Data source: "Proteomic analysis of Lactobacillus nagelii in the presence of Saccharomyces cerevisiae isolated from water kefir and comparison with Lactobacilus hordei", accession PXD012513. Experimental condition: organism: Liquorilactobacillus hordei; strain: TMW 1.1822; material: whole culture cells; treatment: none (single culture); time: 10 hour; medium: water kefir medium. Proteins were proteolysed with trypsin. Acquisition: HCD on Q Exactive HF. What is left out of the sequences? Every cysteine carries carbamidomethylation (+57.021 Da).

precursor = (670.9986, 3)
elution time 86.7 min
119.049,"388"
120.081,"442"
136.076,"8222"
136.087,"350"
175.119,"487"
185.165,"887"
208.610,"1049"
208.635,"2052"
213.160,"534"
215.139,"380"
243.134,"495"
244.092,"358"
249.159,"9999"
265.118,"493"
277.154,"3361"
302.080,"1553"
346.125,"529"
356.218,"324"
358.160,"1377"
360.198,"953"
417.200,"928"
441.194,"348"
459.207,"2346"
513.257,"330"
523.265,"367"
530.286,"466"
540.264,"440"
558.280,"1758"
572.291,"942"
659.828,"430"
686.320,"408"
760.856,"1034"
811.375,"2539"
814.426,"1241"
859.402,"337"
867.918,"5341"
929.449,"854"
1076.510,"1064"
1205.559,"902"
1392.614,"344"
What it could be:
#1 YILTSDLEFDKYYGQR, 0.99
Modifications: none
Molecular formula: C93H135N21O29
Calculated monoisotopic mass: 2009.9735 Da
Share of listed intensity explained: 73%
Bond coverage: 12 of 15
Source protein: RNA methyltransferase (BSQ49_07175, A0A3S6QPT3)
Species: Liquorilactobacillus hordei
Annotated peaks: 120.081 -> imm F | 136.076 -> imm Y | 175.119 -> y1 | 215.139 -> internal-LT | 243.134 -> internal-LE | 249.159 -> a2 | 277.154 -> b2 | 358.160 -> internal-DLE | 360.198 -> y3 | 417.200 -> internal-LTSD | 523.265 -> y4 | 659.828 -> y10++ | 686.320 -> y5 | 760.856 -> y12++ | 811.375 -> y13++ | 814.426 -> y6 | 859.402 -> y14-NH3++ | 867.918 -> y14++ | 929.449 -> y7 | 1076.510 -> y8 | 1205.559 -> y9